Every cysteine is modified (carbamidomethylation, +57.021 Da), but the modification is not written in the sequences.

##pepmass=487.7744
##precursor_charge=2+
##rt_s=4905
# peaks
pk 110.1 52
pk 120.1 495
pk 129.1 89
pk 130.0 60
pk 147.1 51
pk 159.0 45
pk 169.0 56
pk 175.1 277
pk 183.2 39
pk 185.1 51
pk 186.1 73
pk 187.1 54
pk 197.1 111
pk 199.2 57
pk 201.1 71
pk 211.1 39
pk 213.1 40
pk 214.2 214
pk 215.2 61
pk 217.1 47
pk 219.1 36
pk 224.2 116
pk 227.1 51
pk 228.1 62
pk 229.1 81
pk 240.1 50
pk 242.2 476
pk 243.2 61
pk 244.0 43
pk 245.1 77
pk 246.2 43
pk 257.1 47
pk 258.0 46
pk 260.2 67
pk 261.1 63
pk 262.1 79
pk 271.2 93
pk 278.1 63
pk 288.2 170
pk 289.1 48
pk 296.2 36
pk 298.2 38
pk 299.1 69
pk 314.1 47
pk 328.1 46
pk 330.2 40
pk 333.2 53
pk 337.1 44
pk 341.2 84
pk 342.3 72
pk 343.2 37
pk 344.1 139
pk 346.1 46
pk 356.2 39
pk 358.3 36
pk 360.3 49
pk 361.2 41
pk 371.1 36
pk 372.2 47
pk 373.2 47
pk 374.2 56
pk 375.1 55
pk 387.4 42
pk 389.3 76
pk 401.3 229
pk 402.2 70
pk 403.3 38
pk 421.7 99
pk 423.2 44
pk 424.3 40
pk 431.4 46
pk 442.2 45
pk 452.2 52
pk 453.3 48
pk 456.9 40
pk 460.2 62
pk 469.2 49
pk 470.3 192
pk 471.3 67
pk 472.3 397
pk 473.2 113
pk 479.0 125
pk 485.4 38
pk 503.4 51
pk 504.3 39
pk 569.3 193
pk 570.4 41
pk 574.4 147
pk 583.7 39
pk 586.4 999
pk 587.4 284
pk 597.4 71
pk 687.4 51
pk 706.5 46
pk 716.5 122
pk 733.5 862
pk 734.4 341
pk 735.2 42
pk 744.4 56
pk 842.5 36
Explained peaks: {"175.1": "y1", "288.2": "y2", "401.3": "y3", "472.3": "y4", "586.4": "y5", "733.5": "y6", "242.2": "b2", "389.3": "b3", "574.4": "b5", "687.4": "b6", "271.2": "y2-NH3", "569.3": "y5-NH3", "716.5": "y6-NH3", "224.2": "b2-H2O", "371.1": "b3-H2O", "372.2": "b3-NH3", "214.2": "a2", "479.0": "p-H2O 2+", "120.1": "imm(F)", "402.2": "y3 iso1", "473.2": "y4 iso1", "570.4": "y5-NH3 iso1", "587.4": "y5 iso1", "734.4": "y6 iso1"}
Putative IDs: {"(fo)-NVFNALIR": "85%"}
Mods: formylation on the N-terminus
Chemical formula: C44H71N13O12
Mass error: -0.3 ppm
Explained intensity: 58%
Bonds covered: 6 of 7
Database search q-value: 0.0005
From protein: Mitochondrial 2-oxoglutarate/malate carrier protein (SLC25A11, Q02978)
Protein positions: 163-170
Organism: Homo sapiens
Measured neutral mass: 973.534 Da
Residues the ladder does not order: N1-V2

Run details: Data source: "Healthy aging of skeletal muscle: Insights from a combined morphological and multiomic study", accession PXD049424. This one is from Homo sapiens. Recorded for this sample: material: skeletal muscle biopsy; clinical group: healthy (no neuromuscular disorder); extract: whole tissue protein lysate, tryptic digest. enzyme=trypsin. Fragment spectra were generated by HCD and measured on Orbitrap Fusion Lumos. Expect fragment mass errors of up to 0.5 m/z.